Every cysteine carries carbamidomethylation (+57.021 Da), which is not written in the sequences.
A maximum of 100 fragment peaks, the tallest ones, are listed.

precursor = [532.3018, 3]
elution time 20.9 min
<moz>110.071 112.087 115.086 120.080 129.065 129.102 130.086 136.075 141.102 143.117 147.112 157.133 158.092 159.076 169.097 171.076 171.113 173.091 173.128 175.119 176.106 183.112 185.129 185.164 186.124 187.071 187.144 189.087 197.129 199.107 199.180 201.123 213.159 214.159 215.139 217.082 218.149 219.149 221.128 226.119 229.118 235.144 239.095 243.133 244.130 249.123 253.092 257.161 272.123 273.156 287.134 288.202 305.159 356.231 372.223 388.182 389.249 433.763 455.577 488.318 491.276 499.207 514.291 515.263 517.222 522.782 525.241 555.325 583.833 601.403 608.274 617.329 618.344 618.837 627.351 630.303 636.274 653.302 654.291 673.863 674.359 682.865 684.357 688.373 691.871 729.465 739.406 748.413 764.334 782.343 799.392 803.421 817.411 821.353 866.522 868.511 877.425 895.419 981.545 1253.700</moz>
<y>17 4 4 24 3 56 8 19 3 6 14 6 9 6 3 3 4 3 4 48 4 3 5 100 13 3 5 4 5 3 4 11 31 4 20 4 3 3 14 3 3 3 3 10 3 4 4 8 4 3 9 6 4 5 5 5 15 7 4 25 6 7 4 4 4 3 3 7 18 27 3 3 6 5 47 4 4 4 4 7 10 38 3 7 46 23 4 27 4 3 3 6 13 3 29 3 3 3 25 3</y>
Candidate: VLESGKDHQIVTLR
Estimated probability: 99%
PTMs: none
Molecular formula: C69H119N21O22
Theoretical neutral mass: 1593.8839 Da
Precursor mass error: -0.2 ppm
Backbone bonds with an ion: 13 of 13
Observed mass: 1593.884 Da
Order not fixed by the main ion series: none
Fragment ions: 175.119 y1; 288.202 y2; 389.249 y3; 488.318 y4; 601.403 y5; 729.465 y6; 866.522 y7; 433.763 y7(2+); 981.545 y8; 491.276 y8(2+); 555.325 y9(2+); 583.833 y10(2+); 1253.700 y11; 627.351 y11(2+); 691.871 y12(2+); 748.413 y13(2+); 213.159 b2; 158.092 y1-NH3; 372.223 y3-NH3; 186.124 y3-H2O(2+); 356.231 y6-H2O(2+); 618.344 y11-H2O(2+); 618.837 y11-NH3(2+); 682.865 y12-H2O(2+); 739.406 y13-H2O(2+); 185.164 a2; 173.128 int VT-CO; 183.112 int VT-H2O; 187.144 int TL-CO; 189.087 int ES-CO; 197.129 int TL-H2O; 201.123 int VT; 215.139 int TL; 217.082 int ES; 243.133 int LE; 244.130 int KD; 253.092 int DH; 273.156 int SGK; 388.182 int SGKD; 110.071 Imm-H; 112.087 Imm-R-NH3

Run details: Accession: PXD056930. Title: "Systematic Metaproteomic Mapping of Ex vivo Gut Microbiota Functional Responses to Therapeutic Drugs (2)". Ex vivo fecal microbiota cultured with drugs; proteins trypsin-digested; label-free nanoLC-MS/MS on C18 tip column, 1 h gradient, Orbitrap Exploris 480, DDA top-15 HCD. Sample conditions: organism: human gut metagenome; material: feces (ex vivo cultured gut microbiota). The digesting enzyme was trypsin. The fragmentation method was HCD, and the measurements were made on Orbitrap Exploris 480.